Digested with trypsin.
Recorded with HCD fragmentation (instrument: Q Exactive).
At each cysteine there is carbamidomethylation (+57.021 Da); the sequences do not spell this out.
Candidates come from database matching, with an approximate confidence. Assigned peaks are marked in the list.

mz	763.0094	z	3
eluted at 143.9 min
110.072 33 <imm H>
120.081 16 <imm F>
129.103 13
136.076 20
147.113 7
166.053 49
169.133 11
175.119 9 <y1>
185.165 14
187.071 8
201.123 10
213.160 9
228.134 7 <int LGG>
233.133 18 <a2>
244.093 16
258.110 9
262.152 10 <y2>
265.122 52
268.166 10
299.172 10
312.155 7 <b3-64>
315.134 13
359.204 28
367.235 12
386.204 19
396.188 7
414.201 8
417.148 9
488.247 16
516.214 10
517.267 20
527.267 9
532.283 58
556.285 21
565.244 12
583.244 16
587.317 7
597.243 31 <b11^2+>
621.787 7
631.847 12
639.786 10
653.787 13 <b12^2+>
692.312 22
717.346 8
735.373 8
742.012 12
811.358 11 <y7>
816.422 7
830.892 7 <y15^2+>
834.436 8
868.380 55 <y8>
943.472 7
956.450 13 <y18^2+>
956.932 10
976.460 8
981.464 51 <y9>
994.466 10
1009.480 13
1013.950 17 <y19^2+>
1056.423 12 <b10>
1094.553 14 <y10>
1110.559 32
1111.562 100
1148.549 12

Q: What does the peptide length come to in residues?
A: It has 21 residues.

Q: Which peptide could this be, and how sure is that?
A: M[+15.9949]LDGGHGAWDHLLGGFESESR [high]

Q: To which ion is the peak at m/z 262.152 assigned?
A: You are looking at y2 at m/z 262.152, which corresponds to the last 2 residues (SR), charge 1+.

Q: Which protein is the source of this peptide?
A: Clusterin (CLU, A0A8V0Y0J2, Gallus gallus), residues 309 to 329; it is shared, with other genes numbering 1.

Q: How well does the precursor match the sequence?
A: Computed m/z 763.0114, giving -2.6 ppm error.

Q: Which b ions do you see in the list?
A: b10, b11 and b12.